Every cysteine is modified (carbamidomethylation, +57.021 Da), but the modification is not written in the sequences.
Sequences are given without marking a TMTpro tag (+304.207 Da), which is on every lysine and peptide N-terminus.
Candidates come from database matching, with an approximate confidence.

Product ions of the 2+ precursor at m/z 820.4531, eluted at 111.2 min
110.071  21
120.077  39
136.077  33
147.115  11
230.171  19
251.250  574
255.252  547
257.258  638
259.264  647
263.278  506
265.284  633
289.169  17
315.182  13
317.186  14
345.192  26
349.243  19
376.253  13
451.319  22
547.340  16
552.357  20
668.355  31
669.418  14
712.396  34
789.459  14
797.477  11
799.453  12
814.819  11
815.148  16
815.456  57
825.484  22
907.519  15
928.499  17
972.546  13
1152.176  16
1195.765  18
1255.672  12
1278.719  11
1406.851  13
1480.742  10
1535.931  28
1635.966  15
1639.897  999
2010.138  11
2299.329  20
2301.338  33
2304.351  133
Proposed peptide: AYEFLCTK
Estimated probability: 0.90
Mods: only the fixed ones
Formula: C63[13C]14H120N12[15N]4O20S
Precursor error: -1.2 ppm
Bond coverage: 6 of 7
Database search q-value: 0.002
Observed mass: 1638.892 Da
Matched peaks: 136.077 [imm Y]; 376.253 [b1]; 451.319 [y1]; 552.357 [y2]; 668.355 [b3]; 712.396 [y3]; 825.484 [y4]; 928.499 [b5]; 972.546 [y5]; 1639.897 [parent]

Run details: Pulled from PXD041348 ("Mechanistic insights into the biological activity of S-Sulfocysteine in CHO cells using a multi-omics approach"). Sample species: Cricetulus griseus. The sample: run type: fraction series; strain: CHO-K1 GS; material: cells; extract: tryptic peptides, high pH reversed-phase fraction; fraction: fraction 3. Digestion of the proteins employed trypsin. What were the spectra measured on? timsTOF Pro.